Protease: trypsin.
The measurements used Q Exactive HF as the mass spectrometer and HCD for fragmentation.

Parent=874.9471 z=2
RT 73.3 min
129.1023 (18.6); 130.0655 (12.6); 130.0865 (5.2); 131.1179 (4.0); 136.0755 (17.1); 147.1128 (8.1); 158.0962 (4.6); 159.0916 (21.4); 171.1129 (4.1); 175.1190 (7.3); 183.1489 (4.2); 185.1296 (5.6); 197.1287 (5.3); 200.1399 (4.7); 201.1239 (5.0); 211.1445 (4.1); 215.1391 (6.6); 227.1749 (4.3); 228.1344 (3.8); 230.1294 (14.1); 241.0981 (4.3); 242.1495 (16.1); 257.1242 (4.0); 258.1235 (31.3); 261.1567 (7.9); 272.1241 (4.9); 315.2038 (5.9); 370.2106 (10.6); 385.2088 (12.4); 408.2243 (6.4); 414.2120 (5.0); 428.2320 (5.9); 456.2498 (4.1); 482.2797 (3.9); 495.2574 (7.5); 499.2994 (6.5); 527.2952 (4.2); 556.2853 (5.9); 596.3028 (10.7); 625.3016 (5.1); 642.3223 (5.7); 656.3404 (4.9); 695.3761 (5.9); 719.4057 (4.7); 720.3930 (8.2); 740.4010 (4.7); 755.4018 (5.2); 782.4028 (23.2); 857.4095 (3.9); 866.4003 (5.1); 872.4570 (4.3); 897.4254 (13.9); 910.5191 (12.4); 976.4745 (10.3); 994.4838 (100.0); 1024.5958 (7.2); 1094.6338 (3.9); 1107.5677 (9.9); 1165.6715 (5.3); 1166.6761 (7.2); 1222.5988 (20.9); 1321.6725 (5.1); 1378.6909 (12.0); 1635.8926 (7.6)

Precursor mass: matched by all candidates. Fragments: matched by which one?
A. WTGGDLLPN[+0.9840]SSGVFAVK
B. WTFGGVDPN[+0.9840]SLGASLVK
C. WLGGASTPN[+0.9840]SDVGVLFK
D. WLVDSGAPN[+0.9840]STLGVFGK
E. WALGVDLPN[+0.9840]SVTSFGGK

E
Match counts for b and y ions: 1 for A, 1 for B, 2 for C, 1 for D and 18 for E.

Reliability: very high, 99%
Peak annotations:
129.1023  y1-H2O
130.0865  y1-NH3
147.1128  y1
159.0916  imm. W
171.1129  internal-LG
183.1489  internal-LP-CO
185.1296  internal-AL
201.1239  internal-VT
211.1445  internal-LP
230.1294  a2
242.1495  internal-ALG
258.1235  b2
261.1567  y3
272.1241  internal-GVD
385.2088  internal-LGVD
408.2243  y4
428.2320  b4
495.2574  y5
499.2994  a5
527.2952  b5
596.3028  y6
642.3223  b6
695.3761  y7
755.4018  b7
782.4028  y8
897.4254  y9
976.4745  y10-H2O
994.4838  y10
1107.5677  y11
1222.5988  y12
1321.6725  y13
1378.6909  y14